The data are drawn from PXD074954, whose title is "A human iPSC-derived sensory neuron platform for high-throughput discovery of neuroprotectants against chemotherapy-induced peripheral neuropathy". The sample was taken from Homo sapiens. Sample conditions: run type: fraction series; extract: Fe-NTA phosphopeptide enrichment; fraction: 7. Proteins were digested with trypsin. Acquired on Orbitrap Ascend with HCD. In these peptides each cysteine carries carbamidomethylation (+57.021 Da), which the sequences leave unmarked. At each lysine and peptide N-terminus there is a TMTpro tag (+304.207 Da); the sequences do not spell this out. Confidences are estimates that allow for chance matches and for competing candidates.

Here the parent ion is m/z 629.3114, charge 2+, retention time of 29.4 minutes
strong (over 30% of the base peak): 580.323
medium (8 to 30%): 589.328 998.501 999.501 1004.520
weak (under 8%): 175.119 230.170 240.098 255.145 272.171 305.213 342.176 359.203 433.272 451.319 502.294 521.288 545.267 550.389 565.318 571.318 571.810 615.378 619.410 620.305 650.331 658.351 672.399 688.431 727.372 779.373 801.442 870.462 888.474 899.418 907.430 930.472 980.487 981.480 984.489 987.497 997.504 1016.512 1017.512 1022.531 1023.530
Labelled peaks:
* 175.119 = y1 +R
* 272.171 = y2 +P
* 359.203 = y3 +S
* 545.267 = y5 +GE
* 658.351 = y6 +L
* 433.272 = b1 +Q
* 899.418 = b5
* 255.145 = y2-NH3
* 342.176 = y3-NH3
* 727.372 = y7-H3PO4
* 502.294 = b2-H3PO4
* 615.378 = b3-H3PO4
* 672.399 = b4-H3PO4
* 801.442 = b5-H3PO4
* 888.474 = b6-H3PO4
* 580.323 = prec-H3PO4^2+
* 620.305 = prec-H2O^2+
* 305.213 = cleaved tag
Best hit: QS(ph)LGESPR
Match probability: 99%
Mods: phosphorylation on S2; Mass error: -0.3 ppm; Intensity explained: 57%; Bonds covered: 6 of 7; Taxon: Homo sapiens; Measured neutral mass: 1256.608 Da